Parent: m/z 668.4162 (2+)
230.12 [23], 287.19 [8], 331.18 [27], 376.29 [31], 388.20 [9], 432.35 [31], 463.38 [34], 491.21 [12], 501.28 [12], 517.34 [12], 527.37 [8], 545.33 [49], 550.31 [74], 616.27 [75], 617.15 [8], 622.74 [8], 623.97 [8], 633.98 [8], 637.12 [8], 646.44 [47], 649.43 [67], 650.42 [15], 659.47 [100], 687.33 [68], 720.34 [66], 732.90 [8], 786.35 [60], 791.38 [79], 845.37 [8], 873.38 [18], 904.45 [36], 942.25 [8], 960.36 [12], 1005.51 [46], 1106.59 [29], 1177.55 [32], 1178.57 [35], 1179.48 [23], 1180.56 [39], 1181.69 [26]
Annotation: 376.29 y1, 463.38 y2, 550.31 y3, 649.43 y4, 720.34 y5, 791.38 y6, 904.45 y7, 1005.51 y8, 331.18 b1, 432.35 b2, 545.33 b3, 616.27 b4, 687.33 b5, 786.35 b6, 873.38 b7, 960.36 b8, 527.37 b3-H2O, 517.34 a3, 845.37 a7, 659.47 precursor-H2O 2+, 617.15 b4 isotope, 650.42 y4 isotope
Plausible peptides:
  [TMT6plex]-TTLAAVSSK[TMT6plex]: confident
Formula: C53[13C]8H108N12[15N]2O18
Bonds covered: 8 of 8
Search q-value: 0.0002
Precursor neutral mass: 1334.818 Da

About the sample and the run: The analysed material came from Mus musculus. Sample details: material: liver; strain: Collaborative Cross inbred strains (mixed); mixed: 10 Collaborative Cross mice of both sexes plus pooled reference channel. Digested with trypsin. The instrument was Orbitrap Fusion Lumos, and the fragmentation method was CID. Fragments were measured at unit resolution, so match them within 0.5 m/z.